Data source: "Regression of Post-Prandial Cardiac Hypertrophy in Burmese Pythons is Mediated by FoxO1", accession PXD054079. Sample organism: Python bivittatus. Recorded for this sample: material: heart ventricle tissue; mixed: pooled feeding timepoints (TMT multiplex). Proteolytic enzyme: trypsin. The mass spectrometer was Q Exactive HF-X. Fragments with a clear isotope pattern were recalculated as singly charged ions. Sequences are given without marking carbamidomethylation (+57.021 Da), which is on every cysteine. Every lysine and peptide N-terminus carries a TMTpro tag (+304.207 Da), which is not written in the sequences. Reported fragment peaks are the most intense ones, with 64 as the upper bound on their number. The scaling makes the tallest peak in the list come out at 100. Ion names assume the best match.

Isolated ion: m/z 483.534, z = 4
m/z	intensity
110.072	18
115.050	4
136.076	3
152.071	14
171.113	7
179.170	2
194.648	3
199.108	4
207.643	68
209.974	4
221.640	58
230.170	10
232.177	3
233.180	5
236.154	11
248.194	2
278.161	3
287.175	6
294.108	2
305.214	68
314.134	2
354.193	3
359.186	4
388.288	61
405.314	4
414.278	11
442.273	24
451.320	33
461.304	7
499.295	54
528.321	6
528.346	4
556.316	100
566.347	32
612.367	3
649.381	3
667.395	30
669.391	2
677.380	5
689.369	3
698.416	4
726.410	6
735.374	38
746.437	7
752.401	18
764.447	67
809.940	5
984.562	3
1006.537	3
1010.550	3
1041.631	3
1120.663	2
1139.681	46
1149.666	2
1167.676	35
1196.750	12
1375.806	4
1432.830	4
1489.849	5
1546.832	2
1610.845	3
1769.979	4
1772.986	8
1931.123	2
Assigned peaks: no assignments
Sequences that fit: no peptide assigned
Precursor neutral mass: 1930.107 Da